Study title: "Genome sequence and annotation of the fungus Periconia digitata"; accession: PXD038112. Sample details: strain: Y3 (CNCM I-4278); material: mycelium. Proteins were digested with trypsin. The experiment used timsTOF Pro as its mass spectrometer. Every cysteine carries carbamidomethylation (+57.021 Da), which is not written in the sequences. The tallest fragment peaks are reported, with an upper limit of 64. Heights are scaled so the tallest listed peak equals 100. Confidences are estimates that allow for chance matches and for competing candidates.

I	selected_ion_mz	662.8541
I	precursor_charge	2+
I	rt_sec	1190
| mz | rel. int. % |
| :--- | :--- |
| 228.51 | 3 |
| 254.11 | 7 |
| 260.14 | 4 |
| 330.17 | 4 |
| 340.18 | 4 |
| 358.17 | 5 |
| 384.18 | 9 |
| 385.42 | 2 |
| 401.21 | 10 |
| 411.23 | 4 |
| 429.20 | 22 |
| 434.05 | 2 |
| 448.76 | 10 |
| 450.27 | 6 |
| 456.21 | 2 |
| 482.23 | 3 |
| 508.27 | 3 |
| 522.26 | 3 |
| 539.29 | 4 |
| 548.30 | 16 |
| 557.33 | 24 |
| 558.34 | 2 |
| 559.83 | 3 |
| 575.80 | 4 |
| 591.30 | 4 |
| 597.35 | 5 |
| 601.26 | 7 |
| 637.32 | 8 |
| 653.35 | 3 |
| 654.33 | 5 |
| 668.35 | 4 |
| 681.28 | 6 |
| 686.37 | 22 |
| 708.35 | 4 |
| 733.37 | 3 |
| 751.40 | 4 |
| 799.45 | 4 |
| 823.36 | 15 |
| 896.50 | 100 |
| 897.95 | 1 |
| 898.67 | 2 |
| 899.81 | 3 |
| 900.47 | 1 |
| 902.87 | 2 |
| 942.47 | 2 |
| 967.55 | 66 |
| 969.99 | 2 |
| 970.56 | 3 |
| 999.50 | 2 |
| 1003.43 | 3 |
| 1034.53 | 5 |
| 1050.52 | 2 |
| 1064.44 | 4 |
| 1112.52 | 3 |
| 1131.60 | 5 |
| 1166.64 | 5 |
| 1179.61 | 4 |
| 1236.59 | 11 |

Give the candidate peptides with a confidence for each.
1) SAAQAPIEPAEIK (0.99)

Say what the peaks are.
y8 at 896.50, y9 at 967.55, y5 at 557.33, b5 at 429.20, y6 at 686.37, y10(2+) at 548.30, a5 at 401.21, y8(2+) at 448.76, internal PIEPAE at 637.32, b4 at 358.17, y11 at 1166.64, y10-H2O(2+) at 539.29, y6-H2O at 668.35, y7 at 799.45, a4 at 330.17, internal PIEPA at 508.27

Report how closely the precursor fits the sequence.
Theoretical m/z 662.8590; mass error -7.4 ppm.

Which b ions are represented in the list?
b4 and b5.

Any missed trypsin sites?
Missed sites: 0.

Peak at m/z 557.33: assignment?
The signal at m/z 557.33 is annotated y5: the last 5 residues (PAEIK), charge 1+.